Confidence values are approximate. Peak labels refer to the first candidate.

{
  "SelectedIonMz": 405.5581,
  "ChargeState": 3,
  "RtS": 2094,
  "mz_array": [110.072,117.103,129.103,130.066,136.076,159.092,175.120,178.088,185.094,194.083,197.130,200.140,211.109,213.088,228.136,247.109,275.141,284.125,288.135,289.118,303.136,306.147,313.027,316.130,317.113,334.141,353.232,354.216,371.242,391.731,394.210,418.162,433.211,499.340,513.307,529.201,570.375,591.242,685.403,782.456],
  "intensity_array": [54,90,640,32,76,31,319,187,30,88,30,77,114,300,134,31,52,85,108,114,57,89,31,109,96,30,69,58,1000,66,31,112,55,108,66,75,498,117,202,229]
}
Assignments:
175.120  y1+ +R
371.242  y3+ +PV
499.340  y4+ +K
570.375  y5+ +A
685.403  y6+ +D
782.456  y7+ +P
391.731  y7++
433.211  b3+ +[Acetyl]-VQY
353.232  y3-H2O+
354.216  y3-NH3+
185.094  PD-CO internal
197.130  PV internal
200.140  AK internal
213.088  PD internal
284.125  PDA internal
136.076  Imm-Y
Possible identities:
#1 [Acetyl]-VQYPDAKPVR	high
Calculated mass: 1213.6455 Da
Precursor error: +5.7 ppm
Order taken from the database: V1-Y3, P8-V9

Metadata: Species sampled: Homo sapiens. The sample was digested using trypsin. Fragmentation used: HCD.